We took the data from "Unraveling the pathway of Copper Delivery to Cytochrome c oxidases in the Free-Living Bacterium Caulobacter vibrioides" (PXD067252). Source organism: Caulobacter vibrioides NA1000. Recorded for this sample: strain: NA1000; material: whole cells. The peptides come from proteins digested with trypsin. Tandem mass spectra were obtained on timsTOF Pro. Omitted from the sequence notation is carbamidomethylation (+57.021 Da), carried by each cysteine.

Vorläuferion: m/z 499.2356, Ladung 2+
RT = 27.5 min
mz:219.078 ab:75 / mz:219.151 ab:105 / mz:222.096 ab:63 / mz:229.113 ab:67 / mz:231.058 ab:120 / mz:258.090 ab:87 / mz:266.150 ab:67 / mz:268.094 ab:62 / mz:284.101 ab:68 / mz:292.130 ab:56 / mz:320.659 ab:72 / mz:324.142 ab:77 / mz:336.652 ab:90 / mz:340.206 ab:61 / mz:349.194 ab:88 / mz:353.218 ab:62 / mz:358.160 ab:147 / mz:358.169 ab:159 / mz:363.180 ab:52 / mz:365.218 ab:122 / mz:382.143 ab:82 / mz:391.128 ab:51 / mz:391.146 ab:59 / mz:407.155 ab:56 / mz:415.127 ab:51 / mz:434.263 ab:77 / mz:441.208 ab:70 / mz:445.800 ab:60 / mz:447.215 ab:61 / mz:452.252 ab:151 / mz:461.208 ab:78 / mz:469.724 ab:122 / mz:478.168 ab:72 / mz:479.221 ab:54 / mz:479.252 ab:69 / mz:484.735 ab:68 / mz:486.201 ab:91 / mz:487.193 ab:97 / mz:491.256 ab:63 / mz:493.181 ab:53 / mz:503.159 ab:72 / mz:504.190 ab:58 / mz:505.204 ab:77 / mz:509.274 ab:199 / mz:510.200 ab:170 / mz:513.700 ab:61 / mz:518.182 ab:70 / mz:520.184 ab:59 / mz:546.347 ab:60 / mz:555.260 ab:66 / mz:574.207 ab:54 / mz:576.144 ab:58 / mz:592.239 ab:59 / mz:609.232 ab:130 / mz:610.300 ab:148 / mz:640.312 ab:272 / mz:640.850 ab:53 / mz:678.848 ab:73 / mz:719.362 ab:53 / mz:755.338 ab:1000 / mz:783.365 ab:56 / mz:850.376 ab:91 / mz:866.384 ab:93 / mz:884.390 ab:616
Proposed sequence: LEDMGSFAK - 0.99
Molecular formula: C43H68N10O15S
Explained intensity: 40%
Fragment ions: {"y(7)": 755.338, "y(8)": 884.390, "y(6)": 640.312, "y(5)": 509.274, "y(4)": 452.252, "b(3)": 358.160, "y(3)": 365.218, "y(6)(2+)": 320.659, "y(5)-H2O": 491.256, "internal GSF": 292.130, "internal DMGS": 391.128}